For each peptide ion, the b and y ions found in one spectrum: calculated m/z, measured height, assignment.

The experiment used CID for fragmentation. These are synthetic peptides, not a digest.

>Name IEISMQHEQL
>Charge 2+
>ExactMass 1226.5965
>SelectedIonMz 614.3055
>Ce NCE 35
# m/e|RA|label
243.134|60.0|b2+
260.160|4.0|y2+
356.218|17.0|b3+
389.203|1.0|y3+
436.700|1.0|y7++
443.250|9.0|b4+
484.729|10.0|b8++
493.242|52.0|y8++
526.262|22.0|y4+
548.758|100.0|b9++
557.763|10.0|y9++
574.291|6.0|b5+
654.321|19.0|y5+
702.349|5.0|b6+
785.361|16.0|y6+
839.408|5.0|b7+
872.393|64.0|y7+
968.451|18.0|b8+
985.477|81.0|y8+
1096.509|6.0|b9+
1114.520|4.0|y9+
$$$$

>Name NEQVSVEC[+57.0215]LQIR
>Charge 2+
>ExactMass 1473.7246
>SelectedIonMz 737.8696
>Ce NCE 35
# m/e|RA|label
244.093|3.0|b2+
288.203|9.0|y2+
372.151|26.0|b3+
416.262|18.0|y3+
471.220|35.0|b4+
529.346|9.0|y4+
558.252|6.0|b5+
616.327|20.0|y10++
657.320|12.0|b6+
680.848|3.0|y11++
689.376|25.0|y5+
786.363|9.0|b7+
818.419|74.0|y6+
917.487|21.0|y7+
946.393|5.0|b8+
1004.519|100.0|y8+
1059.478|10.0|b9+
1103.588|29.0|y9+
1187.536|12.0|b10+
1231.646|7.0|y10+
1300.620|11.0|b11+
$$$$

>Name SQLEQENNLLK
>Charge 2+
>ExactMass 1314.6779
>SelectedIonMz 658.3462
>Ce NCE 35
# m/e|RA|label
216.098|47.0|b2+
260.197|17.0|y2+
301.187|2.0|y5++
329.182|30.0|b3+
373.281|12.0|y3+
429.738|8.0|y7++
458.225|34.0|b4+
487.324|17.0|y4+
494.259|1.0|y8++
550.801|31.0|y9++
586.283|13.0|b5+
601.367|40.0|y5+
614.830|5.0|y10++
715.326|12.0|b6+
730.409|55.0|y6+
829.369|6.0|b7+
858.468|85.0|y7+
943.412|6.0|b8+
987.511|84.0|y8+
1056.496|14.0|b9+
1100.595|100.0|y9+
1169.580|24.0|b10+
$$$$

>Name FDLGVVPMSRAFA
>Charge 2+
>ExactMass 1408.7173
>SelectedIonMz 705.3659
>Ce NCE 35
# m/e|RA|label
237.123|1.0|y2+
341.671|1.0|y6++
376.187|1.0|b3+
433.208|3.0|b4+
464.262|2.0|y4+
517.776|1.0|y10++
532.277|22.0|b5+
551.294|3.0|y5+
574.318|5.0|y11++
587.308|6.0|b11++
631.345|40.0|b6+
660.842|35.0|b12++
682.334|3.0|y6+
779.387|100.0|y7+
859.438|2.0|b8+
878.455|46.0|y8+
946.470|1.0|b9+
977.524|3.0|y9+
1034.545|6.0|y10+
1102.571|2.0|b10+
1173.609|5.0|b11+
$$$$

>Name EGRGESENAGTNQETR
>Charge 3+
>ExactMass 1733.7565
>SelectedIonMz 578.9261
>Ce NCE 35
# m/e|RA|label
187.071|7.4|b2+
276.167|22.2|y2+
324.159|11.1|y5++
373.159|7.4|b7++
374.683|14.8|y6++
403.194|33.3|y7++
405.209|22.2|y3+
430.181|55.6|b8++
438.712|25.9|y8++
465.699|100.0|b9++
494.210|25.9|b10++
495.734|14.8|y9++
529.237|7.4|b5+
533.268|25.9|y4+
544.734|29.6|b11++
601.755|14.8|b12++
616.269|3.7|b6+
647.311|40.7|y5+
665.785|14.8|b13++
730.306|22.2|b14++
745.311|33.3|b7+
748.358|25.9|y6+
774.854|3.7|y14++
780.830|7.4|b15++
805.380|66.7|y7+
859.354|22.2|b8+
876.417|11.1|y8+
930.391|22.2|b9+
987.413|3.7|b10+
$$$$

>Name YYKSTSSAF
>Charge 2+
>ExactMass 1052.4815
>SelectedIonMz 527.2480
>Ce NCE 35
# m/e|RA|label
166.086|28.0|y1+
237.123|16.0|y2+
324.155|4.0|y3+
327.134|29.0|b2+
365.674|1.0|b6++
409.190|3.0|b7++
411.187|11.0|y4+
444.709|20.0|b8++
445.716|9.0|y8++
455.229|7.0|b3+
512.235|4.0|y5+
542.261|3.0|b4+
599.267|11.0|y6+
643.309|13.0|b5+
727.362|100.0|y7+
730.341|9.0|b6+
817.373|23.0|b7+
888.410|73.0|b8+
890.425|9.0|y8+
$$$$

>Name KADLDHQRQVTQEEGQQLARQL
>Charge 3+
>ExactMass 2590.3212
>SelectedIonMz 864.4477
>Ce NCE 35
# m/e|RA|label
315.166|4.0|b3+
416.262|6.0|y3+
428.250|1.0|b4+
482.752|3.0|b8++
487.299|9.0|y4+
543.277|19.0|b5+
546.781|3.0|b9++
596.315|9.0|b10++
600.383|9.0|y5+
646.839|6.0|b11++
680.336|5.0|b6+
710.868|13.0|b12++
728.441|10.0|y6+
750.394|1.0|y13++
775.390|17.0|b13++
808.395|4.0|b7+
839.911|26.0|b14++
856.500|3.0|y7+
868.422|1.0|b15++
892.474|9.0|y15++
913.521|23.0|y8+
932.451|11.0|b16++
956.503|13.0|y16++
964.496|1.0|b8+
996.480|10.0|b17++
1025.033|100.0|y17++
1042.564|15.0|y9+
1053.022|13.0|b18++
1082.546|17.0|y18++
1088.541|13.0|b19++
1139.088|31.0|y19++
1166.591|11.0|b20++
1171.607|10.0|y10+
1191.623|2.0|b10+
1196.602|17.0|y20++
1230.621|1.0|b21++
1232.120|17.0|y21++
1299.665|5.0|y11+
1400.713|7.0|y12+
1499.781|1.0|y13+
$$$$

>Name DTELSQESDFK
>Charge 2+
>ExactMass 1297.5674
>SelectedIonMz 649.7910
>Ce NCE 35
# m/e|RA|label
217.082|5.0|b2+
294.181|14.0|y2+
346.124|23.0|b3+
409.208|13.0|y3+
420.690|1.0|y7++
459.209|26.0|b4+
477.232|1.0|y8++
496.240|25.0|y4+
541.754|19.0|y9++
546.241|12.0|b5+
592.278|3.0|y10++
625.283|24.0|y5+
674.299|6.0|b6+
753.341|27.0|y6+
803.342|15.0|b7+
840.373|100.0|y7+
890.374|9.0|b8+
953.457|41.0|y8+
1005.401|10.0|b9+
1082.500|15.0|y9+
1152.469|8.0|b10+
$$$$

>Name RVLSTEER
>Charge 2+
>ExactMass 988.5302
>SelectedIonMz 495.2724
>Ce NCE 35
# m/e|RA|label
175.119|20.0|y1+
228.650|1.0|b4++
256.177|1.0|b2+
304.162|100.0|y2+
369.261|5.0|b3+
408.217|1.0|b7++
417.222|3.0|y7++
433.204|1.0|y3+
456.293|4.0|b4+
557.341|5.0|b5+
621.284|3.0|y5+
686.383|87.0|b6+
734.368|5.0|y6+
815.426|21.0|b7+
833.436|11.0|y7+
$$$$

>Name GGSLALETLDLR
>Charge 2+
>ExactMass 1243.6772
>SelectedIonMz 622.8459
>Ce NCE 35
# m/e|RA|label
175.119|2.0|y1+
202.082|2.0|b3+
288.203|57.0|y2+
315.166|6.0|b4+
386.203|25.0|b5+
403.230|57.0|y3+
430.248|3.0|y7++
465.766|1.0|y8++
499.287|38.0|b6+
516.314|35.0|y4+
522.308|10.0|y9++
565.824|14.0|y10++
594.335|19.0|y11++
617.362|4.0|y5+
628.330|9.0|b7+
729.378|24.0|b8+
746.404|94.0|y6+
842.462|41.0|b9+
859.488|100.0|y7+
930.525|51.0|y8+
957.489|26.0|b10+
1043.609|3.0|y9+
1070.573|16.0|b11+
$$$$

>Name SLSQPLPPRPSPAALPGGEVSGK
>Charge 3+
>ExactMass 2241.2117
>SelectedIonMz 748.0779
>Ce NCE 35
# m/e|RA|label
365.690|4.0|y8++
416.214|4.0|b4+
488.782|1.0|b9++
513.267|1.0|b5+
541.796|2.0|y12++
576.299|2.0|y6+
580.825|1.0|b11++
626.351|10.0|b6+
633.320|3.0|y7+
664.870|2.0|b13++
700.388|4.0|b14++
711.889|2.0|y15++
723.404|1.0|b7+
730.373|33.0|y8+
756.930|3.0|b15++
760.415|1.0|y16++
808.941|49.0|y17++
833.967|1.0|b17++
843.457|2.0|y9+
862.478|2.0|b18++
865.483|4.0|y18++
914.494|100.0|y10+
976.557|1.0|b9+
978.039|2.0|y20++
1021.555|5.0|y21++
$$$$

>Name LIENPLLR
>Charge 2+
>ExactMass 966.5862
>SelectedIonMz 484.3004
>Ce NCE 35
# m/e|RA|label
175.119|3.0|y1+
227.175|27.0|b2+
288.203|5.0|y2+
356.218|7.0|b3+
371.216|3.0|y6++
427.758|3.0|y7++
470.261|8.0|b4+
498.340|16.0|y4+
612.383|19.0|y5+
680.398|2.0|b6+
741.425|100.0|y6+
793.482|2.0|b7+
854.509|2.0|y7+
$$$$

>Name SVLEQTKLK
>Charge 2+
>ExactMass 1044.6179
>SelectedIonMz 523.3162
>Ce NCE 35
# m/e|RA|label
187.108|15.0|b2+
260.197|6.0|y2+
300.192|7.0|b3+
373.724|2.0|y6++
388.292|4.0|y3+
429.234|4.0|b4+
430.266|100.0|y7++
479.800|6.0|y8++
489.340|11.0|y4+
557.293|2.0|b5+
617.398|23.0|y5+
658.341|4.0|b6+
746.441|40.0|y6+
786.436|4.0|b7+
859.525|60.0|y7+
899.520|18.0|b8+
$$$$

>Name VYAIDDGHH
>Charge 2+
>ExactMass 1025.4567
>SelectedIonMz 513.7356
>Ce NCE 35
# m/e|RA|label
156.077|2.0|y1+
263.139|30.0|b2+
334.176|25.0|b3+
350.157|3.0|y3+
382.670|15.0|y7++
447.260|9.0|b4+
464.201|22.0|y8++
465.184|6.0|y4+
562.287|6.0|b5+
580.211|37.0|y5+
677.314|2.0|b6+
693.295|31.0|y6+
764.332|100.0|y7+
871.394|4.0|b8+
927.396|3.0|y8+
$$$$